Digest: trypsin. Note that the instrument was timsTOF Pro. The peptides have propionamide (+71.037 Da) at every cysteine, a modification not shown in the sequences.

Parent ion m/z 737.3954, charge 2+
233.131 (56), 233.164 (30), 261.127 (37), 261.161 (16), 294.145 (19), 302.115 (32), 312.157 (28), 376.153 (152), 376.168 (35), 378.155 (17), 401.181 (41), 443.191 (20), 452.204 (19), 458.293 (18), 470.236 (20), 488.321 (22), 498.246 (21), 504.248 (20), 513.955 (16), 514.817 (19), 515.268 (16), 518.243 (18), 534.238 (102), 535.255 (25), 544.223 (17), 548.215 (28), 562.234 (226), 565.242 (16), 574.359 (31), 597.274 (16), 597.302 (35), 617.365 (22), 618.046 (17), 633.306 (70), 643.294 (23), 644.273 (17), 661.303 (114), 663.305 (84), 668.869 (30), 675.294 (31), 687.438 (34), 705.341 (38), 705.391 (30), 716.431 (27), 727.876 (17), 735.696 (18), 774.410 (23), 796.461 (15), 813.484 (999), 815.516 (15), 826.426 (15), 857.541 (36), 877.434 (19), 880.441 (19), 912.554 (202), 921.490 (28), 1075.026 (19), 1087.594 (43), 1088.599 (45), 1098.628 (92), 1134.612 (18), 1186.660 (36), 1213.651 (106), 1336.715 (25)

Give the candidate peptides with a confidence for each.
M(+15.99)IDWVPVESLLR
Estimated probability: 0.99
Other contenders: n/a

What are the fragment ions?
  233.13 a2
  261.13 b2
  302.12 internal-DW
  312.16 b3-CH4SO
  376.15 b3
  401.18 internal-DWV
  488.32 y4
  534.24 a4
  544.22 b4-H2O
  562.23 b4
  597.30 b5-CH4SO
  617.37 y5
  633.31 a5
  643.29 b5-H2O
  661.30 b5
  705.39 precursor-CH4SO++
  716.43 y6
  796.46 y7-NH3
  813.48 y7
  912.55 y8
  1098.63 y9
  1213.65 y10

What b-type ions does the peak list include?
b2, b3, b4 and b5.